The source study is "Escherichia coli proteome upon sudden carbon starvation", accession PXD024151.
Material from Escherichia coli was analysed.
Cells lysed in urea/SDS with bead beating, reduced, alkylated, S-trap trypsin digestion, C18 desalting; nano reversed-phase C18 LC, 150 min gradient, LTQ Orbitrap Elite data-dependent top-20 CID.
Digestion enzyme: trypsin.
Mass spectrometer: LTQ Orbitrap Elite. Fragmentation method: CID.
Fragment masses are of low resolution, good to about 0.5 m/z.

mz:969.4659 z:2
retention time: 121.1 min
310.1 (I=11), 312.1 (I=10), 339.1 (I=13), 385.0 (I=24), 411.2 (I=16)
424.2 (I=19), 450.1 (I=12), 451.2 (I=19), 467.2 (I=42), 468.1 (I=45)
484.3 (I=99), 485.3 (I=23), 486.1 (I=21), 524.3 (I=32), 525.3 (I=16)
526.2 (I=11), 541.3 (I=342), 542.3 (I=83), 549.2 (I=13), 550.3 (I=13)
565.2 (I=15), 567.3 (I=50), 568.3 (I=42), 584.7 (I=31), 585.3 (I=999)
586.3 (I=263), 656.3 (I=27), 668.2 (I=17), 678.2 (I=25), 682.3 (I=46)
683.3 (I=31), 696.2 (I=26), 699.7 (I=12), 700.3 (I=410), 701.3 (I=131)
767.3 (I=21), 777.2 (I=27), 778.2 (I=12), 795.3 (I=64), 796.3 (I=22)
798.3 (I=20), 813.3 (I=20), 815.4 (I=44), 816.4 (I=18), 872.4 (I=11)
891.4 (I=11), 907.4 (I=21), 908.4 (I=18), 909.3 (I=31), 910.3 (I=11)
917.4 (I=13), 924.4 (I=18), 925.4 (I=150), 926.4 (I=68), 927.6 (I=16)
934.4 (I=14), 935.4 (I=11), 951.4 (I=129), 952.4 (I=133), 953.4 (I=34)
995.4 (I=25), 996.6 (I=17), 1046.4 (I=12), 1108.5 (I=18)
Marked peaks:
795.3 → y6
995.4 → y8 +AE
907.4 → y7-NH3
813.3 → b8-NH3
925.4 → b9-H2O
796.3 → y6 13C
Sequence: TWQDNGGALAEC(+57.02)AILYR
Estimated probability: 0.90
PTMs: carbamidomethylation on C12
Elemental formula: C84H128N24O27S
Monoisotopic mass: 1936.9101 Da
Intensity explained: 8%
Cleavages seen: 2 of 16
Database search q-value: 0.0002
Organism: Escherichia coli
Measured neutral mass: 1936.917 Da